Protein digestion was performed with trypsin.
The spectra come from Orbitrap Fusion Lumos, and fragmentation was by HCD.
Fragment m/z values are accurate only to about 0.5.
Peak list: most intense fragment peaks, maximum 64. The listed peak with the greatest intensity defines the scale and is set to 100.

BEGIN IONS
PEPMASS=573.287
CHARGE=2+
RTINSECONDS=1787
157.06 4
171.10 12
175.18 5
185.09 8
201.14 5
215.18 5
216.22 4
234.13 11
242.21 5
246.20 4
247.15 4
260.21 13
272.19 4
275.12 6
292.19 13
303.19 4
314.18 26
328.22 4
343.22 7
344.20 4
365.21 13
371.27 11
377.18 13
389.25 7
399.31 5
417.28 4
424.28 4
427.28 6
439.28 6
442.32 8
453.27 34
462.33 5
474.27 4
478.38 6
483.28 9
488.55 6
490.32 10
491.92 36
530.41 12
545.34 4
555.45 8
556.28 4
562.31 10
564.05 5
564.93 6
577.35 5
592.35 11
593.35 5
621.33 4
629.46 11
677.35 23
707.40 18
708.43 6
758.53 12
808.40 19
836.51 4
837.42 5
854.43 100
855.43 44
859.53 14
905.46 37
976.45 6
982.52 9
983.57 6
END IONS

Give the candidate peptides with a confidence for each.
YKFDNLMSK 99%

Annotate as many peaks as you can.
m/z 234.13: y2
m/z 365.21: y3
m/z 478.38: y4
m/z 592.35: y5
m/z 707.40: y6
m/z 854.43: y7
m/z 982.52: y8
m/z 491.92: y8(2+)
m/z 292.19: b2
m/z 439.28: b3
m/z 836.51: y7-H2O
m/z 837.42: y7-NH3
m/z 275.12: b2-NH3
m/z 593.35: y5 M+1
m/z 708.43: y6 M+1
m/z 855.43: y7 M+1
m/z 983.57: y8 M+1

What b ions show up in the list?
b2 and b3.

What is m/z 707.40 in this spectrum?
The ion y6 accounts for m/z 707.40: the last 6 residues (DNLMSK), charge 1+.

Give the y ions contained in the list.
y2, y3, y4, y5, y6, y7 and y8.